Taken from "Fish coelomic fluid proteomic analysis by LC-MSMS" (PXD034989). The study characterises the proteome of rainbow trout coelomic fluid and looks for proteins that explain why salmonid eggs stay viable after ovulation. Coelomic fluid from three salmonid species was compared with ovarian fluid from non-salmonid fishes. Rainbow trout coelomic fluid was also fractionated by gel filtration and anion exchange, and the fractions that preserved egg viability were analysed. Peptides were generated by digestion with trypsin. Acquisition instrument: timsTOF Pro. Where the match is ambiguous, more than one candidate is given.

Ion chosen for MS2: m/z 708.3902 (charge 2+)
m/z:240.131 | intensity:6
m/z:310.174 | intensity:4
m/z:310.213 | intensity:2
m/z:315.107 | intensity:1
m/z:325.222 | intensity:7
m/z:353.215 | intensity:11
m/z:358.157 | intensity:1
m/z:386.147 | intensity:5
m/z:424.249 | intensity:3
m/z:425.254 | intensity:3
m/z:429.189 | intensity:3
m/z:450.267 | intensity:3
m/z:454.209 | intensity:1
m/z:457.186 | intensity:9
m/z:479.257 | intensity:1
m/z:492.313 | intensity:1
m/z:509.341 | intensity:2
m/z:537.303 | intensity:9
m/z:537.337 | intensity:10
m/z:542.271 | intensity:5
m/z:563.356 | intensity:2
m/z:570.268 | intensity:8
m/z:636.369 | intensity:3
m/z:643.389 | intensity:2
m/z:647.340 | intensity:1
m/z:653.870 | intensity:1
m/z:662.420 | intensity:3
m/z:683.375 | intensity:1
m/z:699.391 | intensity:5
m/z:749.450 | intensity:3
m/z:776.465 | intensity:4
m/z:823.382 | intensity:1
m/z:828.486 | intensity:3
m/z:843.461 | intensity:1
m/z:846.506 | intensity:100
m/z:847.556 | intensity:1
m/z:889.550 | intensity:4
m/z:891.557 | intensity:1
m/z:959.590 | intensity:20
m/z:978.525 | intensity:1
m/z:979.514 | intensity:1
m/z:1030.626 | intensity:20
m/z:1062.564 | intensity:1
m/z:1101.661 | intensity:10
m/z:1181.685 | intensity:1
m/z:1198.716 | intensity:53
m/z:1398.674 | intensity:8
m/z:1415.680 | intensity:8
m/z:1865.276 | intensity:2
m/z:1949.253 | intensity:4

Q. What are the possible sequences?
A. GC(+57.02)PAALPLVNIYK (secure, 99%)

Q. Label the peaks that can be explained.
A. 240.131 [int. PAA]; 310.174 [y2]; 310.213 [int. PLV]; 315.107 [b3]; 353.215 [int. PAAL]; 386.147 [b4]; 429.189 [a5]; 450.267 [int. PAALP]; 457.186 [b5]; 537.303 [y4]; 537.337 [int. PLVNI]; 542.271 [a6]; 563.356 [int. PAALPL]; 570.268 [b6]; 636.369 [y5]; 749.450 [y6]; 846.506 [y7]; 959.590 [y8]; 1030.626 [y9]; 1101.661 [y10]; 1181.685 [y11-17]; 1198.716 [y11]

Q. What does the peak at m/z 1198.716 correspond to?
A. The ion observed at m/z 1198.716 is y11. It represents the last 11 residues (PAALPLVNIYK), charge 1+.